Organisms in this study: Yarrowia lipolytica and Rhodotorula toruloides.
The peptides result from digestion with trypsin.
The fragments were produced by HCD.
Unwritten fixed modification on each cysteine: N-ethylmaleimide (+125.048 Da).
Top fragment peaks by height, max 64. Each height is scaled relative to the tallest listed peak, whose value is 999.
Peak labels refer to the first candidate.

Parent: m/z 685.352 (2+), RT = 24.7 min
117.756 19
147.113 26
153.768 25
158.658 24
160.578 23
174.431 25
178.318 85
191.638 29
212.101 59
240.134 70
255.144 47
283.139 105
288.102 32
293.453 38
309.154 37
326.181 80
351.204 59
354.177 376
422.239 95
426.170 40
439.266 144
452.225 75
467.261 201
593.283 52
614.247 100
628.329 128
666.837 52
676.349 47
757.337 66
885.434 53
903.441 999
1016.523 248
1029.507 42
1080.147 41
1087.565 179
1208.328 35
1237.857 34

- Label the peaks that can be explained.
  y1 +K = 147.113, y5 = 593.283, y8 +PNV = 903.441, y8^2+ = 452.225, y9 +L = 1016.523, y10 +A = 1087.565, y12^2+ +PA = 628.329, b3 +GGP = 212.101, b4 +A = 283.139, b5 +A = 354.177, b6 +L = 467.261, b11 = 1029.507, y8-H2O = 885.434, a4 = 255.144, a5 = 326.181, a6 = 439.266, precursor-H2O^2+ = 676.349, internal PAA = 240.134

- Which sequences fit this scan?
  GGPAALPNVHDGHK (0.99)